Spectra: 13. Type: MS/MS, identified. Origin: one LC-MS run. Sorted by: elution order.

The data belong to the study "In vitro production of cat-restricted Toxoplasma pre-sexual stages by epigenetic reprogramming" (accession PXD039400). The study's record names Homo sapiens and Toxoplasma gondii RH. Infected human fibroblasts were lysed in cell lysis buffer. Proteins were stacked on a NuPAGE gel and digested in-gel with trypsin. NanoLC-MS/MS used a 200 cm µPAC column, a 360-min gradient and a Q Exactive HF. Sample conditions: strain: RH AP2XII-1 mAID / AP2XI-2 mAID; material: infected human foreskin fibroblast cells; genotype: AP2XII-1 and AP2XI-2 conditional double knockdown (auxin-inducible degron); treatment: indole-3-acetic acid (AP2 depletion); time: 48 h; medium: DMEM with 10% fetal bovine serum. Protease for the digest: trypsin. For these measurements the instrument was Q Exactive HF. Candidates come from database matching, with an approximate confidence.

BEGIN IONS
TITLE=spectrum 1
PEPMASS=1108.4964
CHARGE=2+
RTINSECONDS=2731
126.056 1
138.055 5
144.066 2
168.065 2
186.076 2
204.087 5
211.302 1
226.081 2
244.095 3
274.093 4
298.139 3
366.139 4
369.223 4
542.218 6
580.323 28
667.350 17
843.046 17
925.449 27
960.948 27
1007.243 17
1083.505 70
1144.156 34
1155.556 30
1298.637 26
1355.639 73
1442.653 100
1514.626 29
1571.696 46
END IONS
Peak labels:
* 298.139 = b3-H2O
* 369.223 = y3
* 542.218 = b5-NH3
* 580.323 = y6
* 667.350 = y7
* 925.449 = y10
* 1083.505 = y12
* 1355.639 = y16
* 1442.653 = y17
Likeliest peptide: DSINESGASGGSAGTGSNSPGGPPR, probability 90%
Formula: C86H138N30O39
Mass error: +2.0 ppm
From protein: Uncharacterized protein (TGRH88_008030, A0A7J6KD13)

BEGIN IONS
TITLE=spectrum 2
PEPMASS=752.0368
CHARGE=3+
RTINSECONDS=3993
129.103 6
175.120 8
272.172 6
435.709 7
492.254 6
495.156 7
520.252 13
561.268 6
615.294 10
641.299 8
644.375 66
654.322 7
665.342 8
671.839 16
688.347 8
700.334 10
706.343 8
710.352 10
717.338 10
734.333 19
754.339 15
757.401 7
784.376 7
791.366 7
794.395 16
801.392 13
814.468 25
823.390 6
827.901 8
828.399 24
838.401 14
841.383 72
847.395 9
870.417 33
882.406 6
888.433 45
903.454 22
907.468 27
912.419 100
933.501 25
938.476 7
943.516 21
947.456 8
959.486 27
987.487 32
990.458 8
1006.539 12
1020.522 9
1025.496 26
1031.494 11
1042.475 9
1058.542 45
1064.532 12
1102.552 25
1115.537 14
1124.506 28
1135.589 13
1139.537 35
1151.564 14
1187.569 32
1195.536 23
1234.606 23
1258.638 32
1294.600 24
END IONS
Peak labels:
* 175.120 = y1
* 435.709 = b8-H2O(2+)
* 492.254 = a4
* 520.252 = b4
* 561.268 = y11-H2O(2+)
* 615.294 = b11(2+)
* 671.839 = b12(2+)
* 754.339 = y7
* 784.376 = b7-NH3
* 794.395 = b15(2+)
* 801.392 = b7
* 841.383 = y8
* 870.417 = b8-H2O
* 888.433 = b8
* 903.454 = y18(2+)
* 912.419 = y9
* 987.487 = b9
* 1025.496 = y10
* 1031.494 = b20-H2O(2+)
* 1115.537 = b10
* 1139.537 = y11
Likeliest peptide: YREAPPSSVQNLASSYQSGGR, probability 99%
Formula: C95H148N30O34
Mass error: +4.9 ppm
From protein: Lectin family protein (BN1205_075500, A0A0F7UWS3)

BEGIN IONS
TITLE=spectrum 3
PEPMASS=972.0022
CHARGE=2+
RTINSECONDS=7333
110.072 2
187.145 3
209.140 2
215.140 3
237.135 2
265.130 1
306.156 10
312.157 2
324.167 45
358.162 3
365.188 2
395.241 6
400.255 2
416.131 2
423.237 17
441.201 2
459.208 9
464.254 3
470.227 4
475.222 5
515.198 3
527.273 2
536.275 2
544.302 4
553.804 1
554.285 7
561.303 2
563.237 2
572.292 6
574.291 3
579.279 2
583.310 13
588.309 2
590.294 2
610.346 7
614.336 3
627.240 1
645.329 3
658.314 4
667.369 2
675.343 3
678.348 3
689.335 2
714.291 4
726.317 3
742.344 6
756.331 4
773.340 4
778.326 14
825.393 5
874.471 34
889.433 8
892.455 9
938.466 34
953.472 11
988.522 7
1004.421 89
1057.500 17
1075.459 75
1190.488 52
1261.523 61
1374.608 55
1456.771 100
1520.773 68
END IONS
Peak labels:
* 110.072 = immonium H
* 306.156 = b3-H2O
* 324.167 = b3
* 365.188 = y3
* 395.241 = a4
* 400.255 = y4-CH4SO
* 423.237 = b4
* 464.254 = y4
* 470.227 = internal-PSGEV
* 475.222 = internal-PVYD
* 574.291 = internal-PVYDV
* 579.279 = y5
* 583.310 = internal-PSGEVL
* 645.329 = internal-PVYDVA
* 678.348 = y6-CH4SO
* 742.344 = y6
* 874.471 = y8-CH4SO
* 892.455 = b9
* 938.466 = y8
* 1456.771 = y14-CH4SO
* 1520.773 = y14
Likeliest peptide: SVHVPSGEVLPVYDVAM(ox)K, probability 90%
Formula: C87H139N21O27S
Mass error: +1.5 ppm
From protein: aconitate hydratase (BN1205_067770, B9Q836)

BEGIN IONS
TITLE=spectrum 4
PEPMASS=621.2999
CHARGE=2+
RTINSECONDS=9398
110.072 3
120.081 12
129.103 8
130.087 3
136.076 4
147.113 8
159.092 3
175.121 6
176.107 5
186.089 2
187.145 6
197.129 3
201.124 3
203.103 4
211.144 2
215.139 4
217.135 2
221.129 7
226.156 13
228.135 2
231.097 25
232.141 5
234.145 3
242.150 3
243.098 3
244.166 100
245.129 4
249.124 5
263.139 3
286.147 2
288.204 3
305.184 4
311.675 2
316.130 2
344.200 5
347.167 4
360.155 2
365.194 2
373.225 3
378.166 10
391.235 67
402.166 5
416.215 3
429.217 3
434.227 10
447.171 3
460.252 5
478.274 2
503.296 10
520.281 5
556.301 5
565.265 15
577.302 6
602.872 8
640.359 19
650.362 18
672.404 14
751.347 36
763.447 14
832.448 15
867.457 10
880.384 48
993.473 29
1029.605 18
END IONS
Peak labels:
* 120.081 = immonium F
* 129.103 = y1-H2O
* 130.087 = y1-NH3
* 147.113 = y1
* 159.092 = immonium W
* 221.129 = a2
* 234.145 = y2
* 249.124 = b2
* 305.184 = y3
* 344.200 = b3-H2O
* 416.215 = y4-H2O
* 429.217 = internal-IEW
* 434.227 = y4
* 447.171 = internal-EWM
* 565.265 = y5
* 751.347 = y6
* 880.384 = y7
* 993.473 = y8
Likeliest peptide: FTIEWMEASK, probability 99%
Formula: C57H84N12O17S
Mass error: +4.4 ppm
From protein: Cg8 family protein (BN1205_072080, B9PLQ5)
Another precursor seems to contribute: APIRPDIVNFVHTNLR (3+), giving y1 175.121, y2 288.204, y4 503.296, y5 640.359, b6 650.362, b7 763.447

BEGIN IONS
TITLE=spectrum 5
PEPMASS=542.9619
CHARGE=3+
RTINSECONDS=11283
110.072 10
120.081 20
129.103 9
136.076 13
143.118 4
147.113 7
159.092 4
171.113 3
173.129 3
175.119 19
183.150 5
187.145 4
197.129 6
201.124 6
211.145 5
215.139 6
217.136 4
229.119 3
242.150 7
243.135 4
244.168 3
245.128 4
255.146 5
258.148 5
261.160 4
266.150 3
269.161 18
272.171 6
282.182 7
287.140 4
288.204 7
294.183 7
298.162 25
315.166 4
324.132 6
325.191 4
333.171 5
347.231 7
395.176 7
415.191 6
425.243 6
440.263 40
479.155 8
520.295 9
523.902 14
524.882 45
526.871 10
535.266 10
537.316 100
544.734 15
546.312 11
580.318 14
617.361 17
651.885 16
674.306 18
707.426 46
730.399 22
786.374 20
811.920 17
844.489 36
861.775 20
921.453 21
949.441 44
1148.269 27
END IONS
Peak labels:
* 120.081 = immonium F
* 175.119 = y1
* 197.129 = b2-CH4SO
* 255.146 = y2-NH3
* 266.150 = internal-PPA
* 269.161 = y5(2+)
* 272.171 = y2
* 440.263 = y4
* 537.316 = y5
* 707.426 = y7
Likeliest peptide: M(ox)LGQFDLVGIPPAPR, probability 90%
Formula: C74H119N19O20S
Mass error: +2.4 ppm
From protein: Heat shock protein (BN1205_000570, B6KHU4)

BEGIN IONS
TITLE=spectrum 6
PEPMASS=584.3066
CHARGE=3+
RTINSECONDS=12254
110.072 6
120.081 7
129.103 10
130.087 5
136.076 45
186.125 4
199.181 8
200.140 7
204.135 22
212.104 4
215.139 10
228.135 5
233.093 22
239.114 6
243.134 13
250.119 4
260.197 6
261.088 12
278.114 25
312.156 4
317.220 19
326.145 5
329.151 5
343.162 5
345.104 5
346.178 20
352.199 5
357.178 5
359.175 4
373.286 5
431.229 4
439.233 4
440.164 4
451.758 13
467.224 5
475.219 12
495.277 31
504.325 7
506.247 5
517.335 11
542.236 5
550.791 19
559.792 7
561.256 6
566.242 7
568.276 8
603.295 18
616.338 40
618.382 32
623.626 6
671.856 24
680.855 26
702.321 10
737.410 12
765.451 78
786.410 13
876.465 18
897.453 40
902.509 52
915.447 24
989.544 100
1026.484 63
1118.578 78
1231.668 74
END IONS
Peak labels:
* 110.072 = immonium H
* 120.081 = immonium F
* 129.103 = y1-H2O
* 130.087 = y1-NH3
* 136.076 = immonium Y
* 186.125 = y2-H2O
* 200.140 = internal-NL-CO
* 204.135 = y2
* 215.139 = internal-LE-CO
* 228.135 = internal-NL
* 243.134 = internal-LE
* 250.119 = a2
* 261.088 = b2-NH3
* 278.114 = b2
* 317.220 = y3
* 357.178 = internal-NLE
* 451.758 = y8(2+)
* 467.224 = internal-LESH
* 495.277 = y9(2+)
* 517.335 = y5
* 550.791 = y10-H2O(2+)
* 559.792 = y10(2+)
* 616.338 = y11(2+)
* 618.382 = y6
* 671.856 = y12-H2O(2+)
* 680.855 = y12(2+)
* 737.410 = y13(2+)
* 765.451 = y7
* 902.509 = y8
* 989.544 = y9
* 1118.578 = y10
* 1231.668 = y11
Likeliest peptide: YNLELESHFTSLLGK, probability 99%
Formula: C80H123N19O25
Mass error: +2.4 ppm
From protein: non-specific serine/threonine protein kinase (BN1205_049920, B9QP11)

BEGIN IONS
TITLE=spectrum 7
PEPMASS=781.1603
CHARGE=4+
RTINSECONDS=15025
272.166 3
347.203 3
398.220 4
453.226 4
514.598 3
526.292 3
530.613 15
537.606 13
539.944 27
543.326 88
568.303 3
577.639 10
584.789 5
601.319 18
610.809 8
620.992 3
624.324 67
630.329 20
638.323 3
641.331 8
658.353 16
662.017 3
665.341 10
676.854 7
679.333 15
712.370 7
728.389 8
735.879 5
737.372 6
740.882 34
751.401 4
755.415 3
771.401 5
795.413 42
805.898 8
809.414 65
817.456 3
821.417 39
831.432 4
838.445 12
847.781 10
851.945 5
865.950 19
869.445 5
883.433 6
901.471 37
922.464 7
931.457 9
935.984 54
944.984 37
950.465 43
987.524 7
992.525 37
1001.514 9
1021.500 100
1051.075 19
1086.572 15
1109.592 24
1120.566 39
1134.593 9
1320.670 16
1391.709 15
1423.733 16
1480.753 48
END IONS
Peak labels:
* 272.166 = y5(2+)
* 347.203 = y3
* 398.220 = b3
* 526.292 = y5-NH3
* 539.944 = b14(3+)
* 543.326 = y5
* 577.639 = b15(3+)
* 584.789 = b9(2+)
* 601.319 = b16(3+)
* 630.329 = b17(3+)
* 641.331 = b10(2+)
* 658.353 = y6
* 676.854 = b11(2+)
* 712.370 = b12(2+)
* 740.882 = b13(2+)
* 809.414 = b14(2+)
* 821.417 = y7
* 865.950 = b15(2+)
* 883.433 = b7
* 901.471 = b16(2+)
* 935.984 = b17-H2O(2+)
* 944.984 = b17(2+)
* 950.465 = y8
* 992.525 = b18-H2O(2+)
* 1021.500 = y9
* 1051.075 = b19(2+)
* 1086.572 = b20(2+)
* 1120.566 = y10
* 1320.670 = y12
* 1391.709 = y13
* 1423.733 = b12
* 1480.753 = b13
Likeliest peptide: LFHQELDRELAAGHIASLVAEYDPVATR, probability 99%
Formula: C139H217N39O43
Mass error: +4.1 ppm
From protein: Putative transmembrane protein (BN1205_004590, B9PPR4)

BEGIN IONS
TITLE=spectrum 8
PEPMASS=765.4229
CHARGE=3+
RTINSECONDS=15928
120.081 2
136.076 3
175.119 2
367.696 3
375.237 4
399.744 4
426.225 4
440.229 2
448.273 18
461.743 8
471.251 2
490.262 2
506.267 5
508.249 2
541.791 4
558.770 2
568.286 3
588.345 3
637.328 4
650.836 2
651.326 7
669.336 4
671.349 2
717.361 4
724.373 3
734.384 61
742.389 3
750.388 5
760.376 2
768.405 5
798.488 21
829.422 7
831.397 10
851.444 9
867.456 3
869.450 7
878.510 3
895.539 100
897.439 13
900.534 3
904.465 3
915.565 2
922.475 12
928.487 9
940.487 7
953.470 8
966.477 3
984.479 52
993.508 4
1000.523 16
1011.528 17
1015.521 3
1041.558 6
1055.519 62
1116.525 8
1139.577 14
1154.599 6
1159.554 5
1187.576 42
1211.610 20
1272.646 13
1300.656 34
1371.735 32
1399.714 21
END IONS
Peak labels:
* 136.076 = immonium Y
* 175.119 = y1
* 399.744 = y7(2+)
* 448.273 = y8(2+)
* 558.770 = b10(2+)
* 588.345 = y5
* 650.836 = b12(2+)
* 798.488 = y7
* 878.510 = y8-NH3
* 895.539 = y8
* 953.470 = b9
* 1116.525 = b10
* 1187.576 = b11
* 1300.656 = b12
* 1371.735 = a13
* 1399.714 = b13
Likeliest peptide: DAAVDDRPLYALVPPLATLQR, probability 90%
Formula: C103H168N28O31
Mass error: +1.7 ppm
From protein: Uncharacterized protein (BN1205_006830, A0A125YWF7)

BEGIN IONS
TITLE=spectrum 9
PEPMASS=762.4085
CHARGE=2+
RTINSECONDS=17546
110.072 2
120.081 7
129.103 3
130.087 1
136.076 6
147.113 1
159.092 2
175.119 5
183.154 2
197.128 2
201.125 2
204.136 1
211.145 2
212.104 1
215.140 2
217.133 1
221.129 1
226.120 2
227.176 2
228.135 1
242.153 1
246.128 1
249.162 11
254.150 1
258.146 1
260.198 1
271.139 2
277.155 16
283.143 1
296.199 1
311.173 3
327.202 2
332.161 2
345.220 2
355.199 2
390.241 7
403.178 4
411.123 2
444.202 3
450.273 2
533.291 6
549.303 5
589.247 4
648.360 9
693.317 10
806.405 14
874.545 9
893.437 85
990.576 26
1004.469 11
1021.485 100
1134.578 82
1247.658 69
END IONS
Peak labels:
* 136.076 = immonium Y
* 175.119 = y1
* 201.125 = internal-SL
* 227.176 = internal-LL
* 228.135 = internal-NI
* 242.153 = internal-LQ
* 249.162 = a2
* 277.155 = b2
* 390.241 = b3
* 533.291 = y4
* 693.317 = y5
* 806.405 = y6
* 893.437 = y7
* 1004.469 = y8-NH3
* 1021.485 = y8
* 1134.578 = y9
* 1247.658 = y10
Likeliest peptide: YLLLQSLC(cam)NIMR, probability 99%
Formula: C67H114N18O18S2
Mass error: +1.6 ppm
From protein: TPR domain-containing protein (BN1205_002380, B6KHF9)

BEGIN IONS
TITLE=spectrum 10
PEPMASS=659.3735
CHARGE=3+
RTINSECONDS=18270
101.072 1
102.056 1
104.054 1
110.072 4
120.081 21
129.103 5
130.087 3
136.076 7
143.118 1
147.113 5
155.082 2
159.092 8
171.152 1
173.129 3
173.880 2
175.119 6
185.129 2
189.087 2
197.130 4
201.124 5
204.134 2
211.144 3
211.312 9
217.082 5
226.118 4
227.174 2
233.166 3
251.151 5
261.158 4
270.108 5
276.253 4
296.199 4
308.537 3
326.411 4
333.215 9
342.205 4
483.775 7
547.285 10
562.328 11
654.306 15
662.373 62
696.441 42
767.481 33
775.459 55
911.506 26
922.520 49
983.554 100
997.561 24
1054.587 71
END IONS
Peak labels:
* 102.056 = immonium E
* 120.081 = immonium F
* 129.103 = y1-H2O
* 130.087 = y1-NH3
* 147.113 = y1
* 173.129 = internal-LS-CO
* 185.129 = internal-LA
* 189.087 = internal-TD-CO
* 201.124 = internal-LS
* 217.082 = internal-TD
* 227.174 = internal-LL
* 233.166 = internal-FL-CO
* 261.158 = internal-FL
* 333.215 = y3
* 662.373 = y6
* 696.441 = b6
* 767.481 = b7
* 775.459 = y7
* 922.520 = y8
* 983.554 = b9
* 1054.587 = b10
Likeliest peptide: LRELLAATDAFLTDLSVK, probability 90%
Formula: C89H150N22O28
Mass error: -0.2 ppm
From protein: Putative SWI2/SNF2 Brahma (BN1205_011450, V4Z301)

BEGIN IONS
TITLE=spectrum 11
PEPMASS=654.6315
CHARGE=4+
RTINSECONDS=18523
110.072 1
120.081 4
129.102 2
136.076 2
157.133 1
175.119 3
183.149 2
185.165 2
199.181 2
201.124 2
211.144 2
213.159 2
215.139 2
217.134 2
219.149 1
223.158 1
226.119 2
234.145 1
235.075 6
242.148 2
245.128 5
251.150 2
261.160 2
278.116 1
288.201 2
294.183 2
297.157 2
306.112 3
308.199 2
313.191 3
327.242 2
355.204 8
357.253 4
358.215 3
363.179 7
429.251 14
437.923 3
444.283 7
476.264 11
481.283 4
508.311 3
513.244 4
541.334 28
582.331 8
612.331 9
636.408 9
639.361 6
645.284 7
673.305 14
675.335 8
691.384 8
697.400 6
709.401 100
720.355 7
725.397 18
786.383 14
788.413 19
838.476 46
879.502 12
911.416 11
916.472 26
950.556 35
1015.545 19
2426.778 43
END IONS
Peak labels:
* 110.072 = immonium H
* 129.102 = y1-H2O
* 226.119 = internal-PGA
* 234.145 = y2
* 235.075 = b2
* 242.148 = internal-LAG
* 278.116 = a3
* 297.157 = internal-APQ
* 306.112 = b3
* 355.204 = y7(2+)
* 363.179 = internal-PGAH
* 476.264 = internal-PGAHI
* 673.305 = b7
* 691.384 = y7-H2O
* 709.401 = y7
* 786.383 = b8
* 879.502 = y9
Likeliest peptide: M(ox)SAPQAAITKPLTILLAGIPGAHISK, probability 90%
Formula: C118H203N31O33S
Mass error: +3.4 ppm
From protein: Rhoptry protein ROP15 (BN1205_009170, B9QHX6)

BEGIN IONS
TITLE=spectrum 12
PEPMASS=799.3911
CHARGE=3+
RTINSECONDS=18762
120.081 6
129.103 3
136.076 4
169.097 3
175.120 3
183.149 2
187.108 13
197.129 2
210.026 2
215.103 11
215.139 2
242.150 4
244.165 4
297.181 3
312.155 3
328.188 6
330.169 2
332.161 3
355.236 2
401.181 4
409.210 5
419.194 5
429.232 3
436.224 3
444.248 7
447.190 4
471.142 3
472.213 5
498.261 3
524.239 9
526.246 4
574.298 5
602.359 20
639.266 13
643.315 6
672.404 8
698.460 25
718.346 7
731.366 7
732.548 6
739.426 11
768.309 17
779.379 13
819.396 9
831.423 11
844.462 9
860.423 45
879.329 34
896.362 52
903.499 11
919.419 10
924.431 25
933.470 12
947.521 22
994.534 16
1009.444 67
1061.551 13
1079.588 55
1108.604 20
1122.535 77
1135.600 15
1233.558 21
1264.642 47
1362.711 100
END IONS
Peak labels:
* 120.081 = immonium F
* 129.103 = y1-H2O
* 136.076 = immonium Y
* 187.108 = a2
* 215.103 = b2
* 312.155 = internal-LTD-H2O
* 328.188 = b3
* 330.169 = internal-LTD
* 332.161 = internal-PAY
* 355.236 = internal-LQL
* 409.210 = y3
* 419.194 = internal-PAYS
* 429.232 = b4
* 447.190 = internal-DPAY
* 524.239 = y4
* 526.246 = b5-H2O
* 639.266 = y5
* 768.309 = y6
* 879.329 = y7-NH3
* 896.362 = y7
* 1009.444 = y8
* 1122.535 = y9
* 1233.558 = y10-NH3
Likeliest peptide: DVLTDPAYSALQLLQEDDFDK, probability 99%
Formula: C106H162N24O39
Mass error: +3.5 ppm
From protein: Succinate--CoA ligase [ADP-forming] subunit beta, mitochondrial (BN1205_093800, A0A0F7V455)

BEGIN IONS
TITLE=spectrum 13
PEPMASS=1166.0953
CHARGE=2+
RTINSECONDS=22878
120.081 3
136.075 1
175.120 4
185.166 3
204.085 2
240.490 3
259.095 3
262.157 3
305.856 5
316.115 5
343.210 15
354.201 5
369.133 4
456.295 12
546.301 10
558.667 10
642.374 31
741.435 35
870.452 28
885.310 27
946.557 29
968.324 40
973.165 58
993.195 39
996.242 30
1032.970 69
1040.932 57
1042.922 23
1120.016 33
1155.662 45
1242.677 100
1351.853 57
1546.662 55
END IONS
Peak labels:
* 120.081 = immonium F
* 175.120 = y1
* 185.166 = a2
* 316.115 = internal-DAE
* 343.210 = y3
* 456.295 = y4
* 642.374 = y5
* 741.435 = y6
* 1155.662 = y10
* 1242.677 = y11
Likeliest peptide: LVDAEFEDAVSSIVDVWLPAR, probability 90%
Formula: C106H163N25O34
Mass error: -1.4 ppm